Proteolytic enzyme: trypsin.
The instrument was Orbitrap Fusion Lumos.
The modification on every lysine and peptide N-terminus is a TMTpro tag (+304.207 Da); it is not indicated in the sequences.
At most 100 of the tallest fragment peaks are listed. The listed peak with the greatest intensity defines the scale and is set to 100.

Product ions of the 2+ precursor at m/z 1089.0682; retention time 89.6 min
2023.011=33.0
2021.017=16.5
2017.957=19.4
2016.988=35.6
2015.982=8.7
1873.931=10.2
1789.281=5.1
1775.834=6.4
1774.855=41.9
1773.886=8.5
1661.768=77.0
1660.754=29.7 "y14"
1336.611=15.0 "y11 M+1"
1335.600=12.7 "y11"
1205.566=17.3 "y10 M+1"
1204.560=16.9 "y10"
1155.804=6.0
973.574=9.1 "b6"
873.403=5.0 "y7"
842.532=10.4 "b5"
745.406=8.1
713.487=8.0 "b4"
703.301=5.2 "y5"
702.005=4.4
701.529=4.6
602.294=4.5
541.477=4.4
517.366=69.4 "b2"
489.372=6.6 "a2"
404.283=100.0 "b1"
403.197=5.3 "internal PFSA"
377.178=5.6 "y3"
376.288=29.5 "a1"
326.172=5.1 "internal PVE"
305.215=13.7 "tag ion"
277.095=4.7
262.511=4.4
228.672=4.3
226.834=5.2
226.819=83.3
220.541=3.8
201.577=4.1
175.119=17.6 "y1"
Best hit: VLPVEMPFSAVYYSDR [confident, 99%]
Modified residues: only the fixed ones
Mass error: +0.9 ppm
Cleavages seen: 9 of 15
Observed mass: 2176.122 Da
Order taken from the database: P3-V4, P7-S9, A10-V11, S14-D15